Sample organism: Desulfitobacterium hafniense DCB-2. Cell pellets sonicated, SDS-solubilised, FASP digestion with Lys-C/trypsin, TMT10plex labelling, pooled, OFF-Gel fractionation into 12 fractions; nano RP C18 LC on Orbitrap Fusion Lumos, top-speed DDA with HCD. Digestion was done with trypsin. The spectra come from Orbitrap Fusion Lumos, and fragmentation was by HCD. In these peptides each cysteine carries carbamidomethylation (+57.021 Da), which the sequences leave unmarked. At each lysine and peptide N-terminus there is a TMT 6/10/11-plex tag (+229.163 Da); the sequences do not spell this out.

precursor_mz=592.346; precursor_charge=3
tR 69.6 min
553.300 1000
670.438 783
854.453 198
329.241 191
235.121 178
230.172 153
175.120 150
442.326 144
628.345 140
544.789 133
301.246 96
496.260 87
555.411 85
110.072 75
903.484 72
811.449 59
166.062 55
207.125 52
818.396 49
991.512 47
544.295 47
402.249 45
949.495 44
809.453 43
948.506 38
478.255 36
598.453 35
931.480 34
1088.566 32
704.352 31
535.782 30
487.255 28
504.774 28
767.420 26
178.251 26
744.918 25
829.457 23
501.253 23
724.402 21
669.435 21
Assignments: 110.072 = imm(H), 175.120 = y(1), 207.125 = int. PH-CO, 230.172 = tag ion, 235.121 = int. PH, 301.246 = a(1), 329.241 = b(1), 402.249 = y(3), 442.326 = b(2), 478.255 = int. PHSR, 496.260 = y(8)-NH3 2+, 504.774 = y(8) 2+, 544.295 = y(9)-H2O 2+, 544.789 = y(9)-NH3 2+, 553.300 = y(9) 2+, 555.411 = b(3), 628.345 = y(5), 670.438 = b(4), 704.352 = int. PHSRPE, 767.420 = y(6)-NH3, 854.453 = y(7)-NH3, 991.512 = y(8)-NH3, 1088.566 = y(9)-NH3
What it could be:
* VLLDPHSRPENLR, 99%
Modifications: only the fixed ones; Elemental formula: C75[13C]4H132N23[15N]O22; Calculated monoisotopic mass: 1774.0053 Da; Explained intensity: 86%; Bond coverage: 8 of 12; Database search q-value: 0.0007; Protein: Riboflavin biosynthesis protein RibBA (ribBA, B8FXB5); Location: 111-123; Taxon: Desulfitobacterium hafniense; Measured neutral mass: 1774.016 Da